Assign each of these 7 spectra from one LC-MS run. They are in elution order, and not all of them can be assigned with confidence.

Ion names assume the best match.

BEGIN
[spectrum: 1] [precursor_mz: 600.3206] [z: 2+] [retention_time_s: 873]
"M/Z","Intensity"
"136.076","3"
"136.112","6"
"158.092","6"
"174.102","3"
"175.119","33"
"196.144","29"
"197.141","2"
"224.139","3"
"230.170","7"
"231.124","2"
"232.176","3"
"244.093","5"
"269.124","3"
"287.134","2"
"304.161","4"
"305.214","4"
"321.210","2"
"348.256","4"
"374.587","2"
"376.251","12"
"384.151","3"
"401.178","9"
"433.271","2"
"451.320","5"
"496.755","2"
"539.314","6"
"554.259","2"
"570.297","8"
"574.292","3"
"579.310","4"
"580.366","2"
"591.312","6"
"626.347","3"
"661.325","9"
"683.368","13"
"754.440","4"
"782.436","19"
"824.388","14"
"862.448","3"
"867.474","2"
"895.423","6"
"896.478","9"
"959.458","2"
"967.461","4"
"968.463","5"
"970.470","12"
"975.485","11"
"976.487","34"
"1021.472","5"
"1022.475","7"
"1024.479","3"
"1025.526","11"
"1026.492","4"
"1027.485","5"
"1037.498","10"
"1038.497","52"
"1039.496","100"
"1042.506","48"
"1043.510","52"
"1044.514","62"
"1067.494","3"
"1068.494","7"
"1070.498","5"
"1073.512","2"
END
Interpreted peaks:
m/z 175.119: y1+
m/z 304.161: y2+
m/z 574.292: y5+
m/z 661.325: y6+
m/z 824.388: y7+
m/z 376.251: b1+
m/z 539.314: b2+
m/z 626.347: b3+
m/z 683.368: b4+
m/z 782.436: b5+
m/z 896.478: b6+
m/z 1025.526: b7+
m/z 158.092: y1-NH3+
m/z 287.134: y2-NH3+
m/z 401.178: y3-NH3+
m/z 348.256: a1+
m/z 754.440: a5+
m/z 591.312: precursor-H2O++
m/z 136.076: immonium Y
m/z 305.214: cleaved tag
Assignment: (+304.21)-AYSGVNER, probability 0.99

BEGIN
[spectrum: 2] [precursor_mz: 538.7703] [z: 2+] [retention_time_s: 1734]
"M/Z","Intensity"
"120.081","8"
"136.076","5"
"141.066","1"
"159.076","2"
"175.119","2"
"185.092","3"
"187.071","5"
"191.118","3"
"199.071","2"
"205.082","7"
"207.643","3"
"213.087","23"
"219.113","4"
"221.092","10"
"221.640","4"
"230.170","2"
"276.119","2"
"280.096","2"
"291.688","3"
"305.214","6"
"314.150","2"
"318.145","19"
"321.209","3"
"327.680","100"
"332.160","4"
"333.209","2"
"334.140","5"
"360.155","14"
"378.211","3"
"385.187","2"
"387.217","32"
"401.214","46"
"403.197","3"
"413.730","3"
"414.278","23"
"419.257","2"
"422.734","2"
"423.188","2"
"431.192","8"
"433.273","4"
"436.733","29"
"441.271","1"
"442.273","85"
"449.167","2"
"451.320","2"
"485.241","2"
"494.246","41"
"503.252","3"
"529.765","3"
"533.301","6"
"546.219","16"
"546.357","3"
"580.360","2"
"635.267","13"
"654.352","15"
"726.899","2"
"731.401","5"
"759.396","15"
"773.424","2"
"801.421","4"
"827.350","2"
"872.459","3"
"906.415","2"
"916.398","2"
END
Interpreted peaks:
m/z 205.082: y2+
m/z 276.119: y3+
m/z 423.188: y4+
m/z 635.267: y6+
m/z 442.273: b1+
m/z 654.352: b3+
m/z 801.421: b4+
m/z 401.214: b4++
m/z 872.459: b5+
m/z 436.733: b5++
m/z 494.246: b6++
m/z 187.071: y2-H2O+
m/z 485.241: b6-H2O++
m/z 414.278: a1+
m/z 773.424: a4+
m/z 529.765: precursor-H2O++
m/z 185.092: int PD-CO
m/z 191.118: int FA-CO
m/z 213.087: int PD
m/z 219.113: int FA
m/z 334.140: int DFA
m/z 360.155: int PDF
m/z 431.192: int PDFA
m/z 449.167: int DFAD
m/z 546.219: int PDFAD
m/z 120.081: immonium F
m/z 305.214: cleaved tag
Assignment: (+304.21)-HPDFADA, probability 0.95

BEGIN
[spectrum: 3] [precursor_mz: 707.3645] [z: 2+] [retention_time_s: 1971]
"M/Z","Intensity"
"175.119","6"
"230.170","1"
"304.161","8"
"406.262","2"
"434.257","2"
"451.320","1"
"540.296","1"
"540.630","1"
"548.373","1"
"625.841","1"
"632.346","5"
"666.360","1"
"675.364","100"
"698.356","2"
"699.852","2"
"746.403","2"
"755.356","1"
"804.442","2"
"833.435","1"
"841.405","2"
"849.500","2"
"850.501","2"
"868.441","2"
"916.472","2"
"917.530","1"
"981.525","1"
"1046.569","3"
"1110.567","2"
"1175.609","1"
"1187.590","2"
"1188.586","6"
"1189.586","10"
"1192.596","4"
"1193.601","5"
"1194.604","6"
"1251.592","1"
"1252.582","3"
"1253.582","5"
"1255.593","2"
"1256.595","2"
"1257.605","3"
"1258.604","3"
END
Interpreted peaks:
m/z 175.119: y1+
m/z 304.161: y2+
m/z 746.403: y6+
m/z 833.435: y7+
m/z 434.257: b1+
m/z 755.356: b4+
m/z 868.441: b5+
m/z 981.525: b6+
m/z 1110.567: b7+
m/z 916.472: y8-CH4SO+
m/z 804.442: b5-CH4SO+
m/z 917.530: b6-CH4SO+
m/z 1046.569: b7-CH4SO+
m/z 1175.609: b8-CH4SO+
m/z 406.262: a1+
m/z 675.364: precursor-CH4SO++
m/z 698.356: precursor-H2O++
Assignment: (+304.21)-EM(+15.99)SSILEER, probability 0.90

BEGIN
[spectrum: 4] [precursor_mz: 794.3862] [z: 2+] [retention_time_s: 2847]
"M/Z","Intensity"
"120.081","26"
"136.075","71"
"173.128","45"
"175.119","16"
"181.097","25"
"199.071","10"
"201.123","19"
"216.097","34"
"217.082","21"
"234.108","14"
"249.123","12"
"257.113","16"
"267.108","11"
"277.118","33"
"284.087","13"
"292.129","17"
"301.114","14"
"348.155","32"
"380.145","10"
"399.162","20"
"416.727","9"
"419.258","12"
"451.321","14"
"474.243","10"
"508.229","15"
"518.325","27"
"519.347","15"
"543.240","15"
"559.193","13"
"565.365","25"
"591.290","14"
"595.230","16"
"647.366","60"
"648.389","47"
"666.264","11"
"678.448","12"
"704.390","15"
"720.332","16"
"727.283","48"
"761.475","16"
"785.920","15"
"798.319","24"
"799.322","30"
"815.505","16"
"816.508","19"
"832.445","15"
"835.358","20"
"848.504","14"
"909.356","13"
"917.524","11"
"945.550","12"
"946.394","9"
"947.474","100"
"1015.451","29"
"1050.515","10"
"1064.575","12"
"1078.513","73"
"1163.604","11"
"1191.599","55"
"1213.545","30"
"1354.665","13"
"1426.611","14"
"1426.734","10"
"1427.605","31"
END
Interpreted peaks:
m/z 234.108: y2+
m/z 419.258: b1+
m/z 518.325: b2+
m/z 647.366: b3+
m/z 704.390: b4+
m/z 832.445: b5+
m/z 947.474: b6+
m/z 1078.513: b7+
m/z 1191.599: b8+
m/z 1354.665: b9+
m/z 216.097: y2-H2O+
m/z 217.082: y2-NH3+
m/z 380.145: y3-NH3+
m/z 1050.515: a7+
m/z 1163.604: a8+
m/z 301.114: int GQD
m/z 136.075: immonium Y
Assignment: (+304.21)-NVEGQDMLYQS, probability 0.99

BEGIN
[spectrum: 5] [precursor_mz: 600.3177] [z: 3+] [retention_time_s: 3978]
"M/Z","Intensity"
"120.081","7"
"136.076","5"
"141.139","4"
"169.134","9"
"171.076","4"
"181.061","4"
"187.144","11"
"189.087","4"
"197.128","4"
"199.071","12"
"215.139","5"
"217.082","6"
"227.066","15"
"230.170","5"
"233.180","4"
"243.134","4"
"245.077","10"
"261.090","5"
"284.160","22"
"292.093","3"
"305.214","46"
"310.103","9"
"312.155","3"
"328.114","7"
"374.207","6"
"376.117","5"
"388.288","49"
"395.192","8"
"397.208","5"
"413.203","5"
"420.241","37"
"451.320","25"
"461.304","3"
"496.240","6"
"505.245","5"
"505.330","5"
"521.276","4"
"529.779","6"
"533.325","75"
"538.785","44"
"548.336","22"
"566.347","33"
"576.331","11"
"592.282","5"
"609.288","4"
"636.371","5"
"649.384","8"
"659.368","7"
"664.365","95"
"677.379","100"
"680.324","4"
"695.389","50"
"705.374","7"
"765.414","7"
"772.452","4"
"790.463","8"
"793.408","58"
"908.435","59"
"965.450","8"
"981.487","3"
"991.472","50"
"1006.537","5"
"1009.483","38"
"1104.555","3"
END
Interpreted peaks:
m/z 451.320: y1+
m/z 566.347: y2+
m/z 677.379: y3+
m/z 790.463: y4+
m/z 1006.537: y6+
m/z 420.241: b1+
m/z 533.325: b2+
m/z 664.365: b3+
m/z 793.408: b4+
m/z 908.435: b5+
m/z 1009.483: b6+
m/z 548.336: y2-H2O+
m/z 659.368: y3-H2O+
m/z 772.452: y4-H2O+
m/z 991.472: b6-H2O+
m/z 1104.555: b7-H2O+
m/z 505.330: a2+
m/z 636.371: a3+
m/z 765.414: a4+
m/z 981.487: a6+
m/z 187.144: int TI-CO
m/z 189.087: int DT-CO
m/z 197.128: int TI-H2O
m/z 199.071: int E(-18.01)D-CO
m/z 215.139: int TI
m/z 217.082: int DT
m/z 227.066: int E(-18.01)D
m/z 245.077: int ED
m/z 261.090: int ME
m/z 376.117: int MED
m/z 305.214: cleaved tag
Assignment: (+304.21)-DIMEDTIE(-18.01)DK(+304.21), probability 0.80; (+304.21)-DIMEDTIED(-18.01)K(+304.21), probability 0.05
Same sequence; the site is what is uncertain.

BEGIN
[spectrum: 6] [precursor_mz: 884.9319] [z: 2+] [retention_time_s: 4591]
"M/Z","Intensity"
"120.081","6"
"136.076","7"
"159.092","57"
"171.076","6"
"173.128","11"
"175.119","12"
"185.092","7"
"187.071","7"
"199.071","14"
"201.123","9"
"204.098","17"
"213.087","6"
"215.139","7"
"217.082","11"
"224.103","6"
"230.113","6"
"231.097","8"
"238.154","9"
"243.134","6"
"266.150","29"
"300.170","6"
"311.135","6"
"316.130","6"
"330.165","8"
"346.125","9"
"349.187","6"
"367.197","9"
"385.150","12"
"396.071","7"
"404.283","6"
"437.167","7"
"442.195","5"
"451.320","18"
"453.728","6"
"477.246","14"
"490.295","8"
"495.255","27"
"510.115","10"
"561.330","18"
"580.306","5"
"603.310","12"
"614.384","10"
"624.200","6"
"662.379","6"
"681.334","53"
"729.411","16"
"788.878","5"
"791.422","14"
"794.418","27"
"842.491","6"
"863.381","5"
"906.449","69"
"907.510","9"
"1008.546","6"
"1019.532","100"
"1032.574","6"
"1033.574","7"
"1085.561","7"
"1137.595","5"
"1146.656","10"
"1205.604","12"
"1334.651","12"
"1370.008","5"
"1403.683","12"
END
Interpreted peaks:
m/z 490.295: b2+
m/z 561.330: b3+
m/z 662.379: b4+
m/z 791.422: b5+
m/z 906.449: b6+
m/z 1019.532: b7+
m/z 1205.604: b8+
m/z 1334.651: b9+
m/z 217.082: y2-H2O+
m/z 330.165: y3-H2O+
m/z 1403.683: b10-H2O+
m/z 346.125: int TED
m/z 159.092: immonium W
Assignment: (+304.21)-NAATEDLWESLES, probability 0.99

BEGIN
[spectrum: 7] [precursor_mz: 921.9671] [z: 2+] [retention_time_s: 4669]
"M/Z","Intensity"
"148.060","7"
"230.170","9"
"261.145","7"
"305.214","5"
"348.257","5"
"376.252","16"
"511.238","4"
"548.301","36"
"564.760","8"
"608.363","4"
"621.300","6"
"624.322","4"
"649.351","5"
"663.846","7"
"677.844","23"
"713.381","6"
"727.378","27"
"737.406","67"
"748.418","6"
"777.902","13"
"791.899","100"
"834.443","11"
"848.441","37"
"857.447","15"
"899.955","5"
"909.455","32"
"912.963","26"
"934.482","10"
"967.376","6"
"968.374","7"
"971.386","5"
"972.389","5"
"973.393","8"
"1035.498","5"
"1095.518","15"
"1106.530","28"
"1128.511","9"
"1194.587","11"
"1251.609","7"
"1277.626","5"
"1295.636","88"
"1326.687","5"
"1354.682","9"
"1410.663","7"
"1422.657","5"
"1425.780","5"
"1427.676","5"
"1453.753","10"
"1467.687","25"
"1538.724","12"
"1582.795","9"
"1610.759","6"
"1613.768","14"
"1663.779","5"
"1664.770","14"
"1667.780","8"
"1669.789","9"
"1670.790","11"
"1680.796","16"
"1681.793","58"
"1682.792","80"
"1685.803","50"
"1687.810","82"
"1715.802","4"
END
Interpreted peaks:
m/z 148.060: y1+
m/z 261.145: y2+
m/z 511.238: y4+
m/z 624.322: y5+
m/z 737.406: y6+
m/z 909.455: y8+
m/z 1095.518: y10+
m/z 1194.587: y11+
m/z 1295.636: y12+
m/z 1410.663: y13+
m/z 1467.687: y14+
m/z 376.252: b1+
m/z 548.301: b3+
m/z 649.351: b4+
m/z 748.418: b5+
m/z 934.482: b7+
m/z 1106.530: b9+
m/z 1582.795: b13+
m/z 1277.626: y12-H2O+
m/z 348.257: a1+
m/z 912.963: precursor-H2O++
m/z 305.214: cleaved tag
Assignment: (+304.21)-AGDTVGEGDLLVELE with a sodium ion in place of a proton (+21.982 Da) (unlocalised), probability 0.90

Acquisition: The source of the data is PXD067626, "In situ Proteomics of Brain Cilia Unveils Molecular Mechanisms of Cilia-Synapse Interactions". The sample material stems from Mus musculus. Proximity biotinylation with an Arl13b-TurboID knock-in mouse was used to map the proteome of primary cilia in brain and compare it with kidney cilia. Streptavidin-enriched biotinylated proteins from TurboID and control tissues were quantified by multiplexed TMTpro proteomics after high-pH fractionation. Conditions of this sample: extract: streptavidin-enriched biotinylated proteins; fraction: fraction 2. Protease used: trypsin. Fragmentation method: HCD.